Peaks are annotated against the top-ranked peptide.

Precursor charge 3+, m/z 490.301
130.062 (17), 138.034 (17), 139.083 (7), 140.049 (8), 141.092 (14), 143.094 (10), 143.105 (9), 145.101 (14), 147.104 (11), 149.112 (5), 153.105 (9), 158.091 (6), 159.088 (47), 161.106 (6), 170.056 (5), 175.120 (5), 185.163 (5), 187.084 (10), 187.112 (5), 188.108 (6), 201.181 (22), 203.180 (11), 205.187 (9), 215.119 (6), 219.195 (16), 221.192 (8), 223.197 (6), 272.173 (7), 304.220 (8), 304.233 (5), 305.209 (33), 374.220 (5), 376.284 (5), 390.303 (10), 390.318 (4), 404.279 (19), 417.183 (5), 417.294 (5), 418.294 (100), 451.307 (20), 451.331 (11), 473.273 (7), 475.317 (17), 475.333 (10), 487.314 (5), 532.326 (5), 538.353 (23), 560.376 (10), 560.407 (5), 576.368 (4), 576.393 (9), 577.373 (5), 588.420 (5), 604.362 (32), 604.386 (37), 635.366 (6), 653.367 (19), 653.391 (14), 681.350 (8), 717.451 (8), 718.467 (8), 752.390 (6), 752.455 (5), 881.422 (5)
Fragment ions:
390.30  a1
418.29  b1
538.35  y2
604.39  b2
635.37  y3-H2O
653.37  y3
717.45  b3
752.46  y4
Rank 1: [iTRAQ8plex]-IWLVDSK[iTRAQ8plex]
How sure: probable
PTMs: an iTRAQ 8-plex tag on the N-terminus and an iTRAQ 8-plex tag on K7 | Formula: C55[13C]14H113N15[15N]2O17 | Calculated mass: 1467.8911 Da | Intensity explained: 26% | Backbone bonds with an ion: 5 of 6 | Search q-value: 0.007 | Precursor neutral mass: 1467.881 Da | Residues whose order the peaks leave open: S6-K7

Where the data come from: Taxonomy: Arachis hypogaea. Experimental condition: run type: fraction series; material: shell; extract: high-pH reversed-phase peptide fraction; itraq channels: mixed treatment conditions. Proteins were proteolysed with trypsin. Analysis was carried out on TripleTOF 5600.